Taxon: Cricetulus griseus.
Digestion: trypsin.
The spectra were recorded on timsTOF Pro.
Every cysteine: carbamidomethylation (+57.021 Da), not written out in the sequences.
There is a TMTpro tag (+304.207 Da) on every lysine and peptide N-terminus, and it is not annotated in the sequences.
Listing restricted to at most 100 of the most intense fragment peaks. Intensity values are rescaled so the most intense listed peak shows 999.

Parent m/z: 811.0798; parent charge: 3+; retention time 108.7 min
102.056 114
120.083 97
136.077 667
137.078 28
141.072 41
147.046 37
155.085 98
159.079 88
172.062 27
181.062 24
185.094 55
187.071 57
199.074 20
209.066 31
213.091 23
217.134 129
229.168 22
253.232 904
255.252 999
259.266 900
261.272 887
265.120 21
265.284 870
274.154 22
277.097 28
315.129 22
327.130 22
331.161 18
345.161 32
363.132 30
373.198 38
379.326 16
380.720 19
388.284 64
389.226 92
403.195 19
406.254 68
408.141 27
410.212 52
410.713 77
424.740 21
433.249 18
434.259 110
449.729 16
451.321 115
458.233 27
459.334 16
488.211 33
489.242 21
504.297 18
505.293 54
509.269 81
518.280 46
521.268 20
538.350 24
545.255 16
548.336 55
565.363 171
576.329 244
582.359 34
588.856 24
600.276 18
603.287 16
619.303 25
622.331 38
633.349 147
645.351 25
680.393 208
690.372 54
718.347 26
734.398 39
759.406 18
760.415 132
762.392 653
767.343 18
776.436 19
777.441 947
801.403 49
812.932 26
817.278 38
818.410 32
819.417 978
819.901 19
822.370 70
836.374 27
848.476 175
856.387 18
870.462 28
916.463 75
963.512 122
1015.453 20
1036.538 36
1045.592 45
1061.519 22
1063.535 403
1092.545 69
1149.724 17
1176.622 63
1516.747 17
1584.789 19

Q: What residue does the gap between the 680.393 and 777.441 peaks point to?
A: Observed difference: 97.048. Matching residue: proline (P). Residue mass: 97.053.

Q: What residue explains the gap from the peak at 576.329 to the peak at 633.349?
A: The residue matching the gap of 57.020 is glycine (G), residue mass 57.021.

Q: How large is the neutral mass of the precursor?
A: 2430.218 Da, where the mass equals 3 times (m/z − 1.00728).

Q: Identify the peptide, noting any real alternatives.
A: EAAGEGPFLYEDAPDNK
Confidence: very strong

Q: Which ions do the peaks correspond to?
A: immonium E = 102.056, immonium F = 120.083, immonium Y = 136.077, internal GE = 187.071, internal AGEG = 315.129, internal PDN = 327.130, y4 2+ = 389.226, a1 = 406.254, internal YED = 408.141, y5 2+ = 424.740, b1 = 434.259, y1 = 451.321, b2 = 505.293, a3 = 548.336, y2 = 565.363, b3 = 576.329, y8-H2O 2+ = 619.303, b4 = 633.349, y3 = 680.393, a5 = 734.398, y4-NH3 = 760.415, b5 = 762.392, y4 = 777.441, b6-H2O = 801.403, b6 = 819.417, y5 = 848.476, b7 = 916.463, y6 = 963.512, b8 = 1063.535, y7 = 1092.545, b9 = 1176.622